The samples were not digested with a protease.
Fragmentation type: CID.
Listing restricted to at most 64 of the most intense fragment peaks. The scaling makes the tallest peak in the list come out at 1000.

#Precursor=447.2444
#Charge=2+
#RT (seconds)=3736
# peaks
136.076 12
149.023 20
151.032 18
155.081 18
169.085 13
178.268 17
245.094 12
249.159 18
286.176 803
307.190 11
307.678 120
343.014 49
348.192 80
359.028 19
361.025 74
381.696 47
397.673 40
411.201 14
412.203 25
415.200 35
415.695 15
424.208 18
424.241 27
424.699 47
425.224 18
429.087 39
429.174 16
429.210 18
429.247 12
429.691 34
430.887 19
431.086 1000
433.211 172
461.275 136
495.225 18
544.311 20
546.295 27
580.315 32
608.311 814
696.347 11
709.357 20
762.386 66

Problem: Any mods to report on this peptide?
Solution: Yes, this peptide carries oxidation on M5.

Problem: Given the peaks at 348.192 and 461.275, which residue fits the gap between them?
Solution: The gap equals 113.083 and corresponds to leucine or isoleucine (L/I), which has a residue mass of 113.084.

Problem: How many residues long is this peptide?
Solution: Residue count: 8.

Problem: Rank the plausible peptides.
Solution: IAYIM[+15.9949]PGL
Confidence: very high, 99%

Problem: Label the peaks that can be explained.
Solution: {"136.076": "imm Y", "155.081": "int(PG)", "245.094": "int(M[+15.9949]P)", "286.176": "y3", "348.192": "b3", "415.200": "y4-18", "433.211": "y4", "461.275": "b4", "495.225": "int(AYIM[+15.9949])", "544.311": "b5-64", "546.295": "y5", "580.315": "a5", "608.311": "b5", "709.357": "y6", "762.386": "b7"}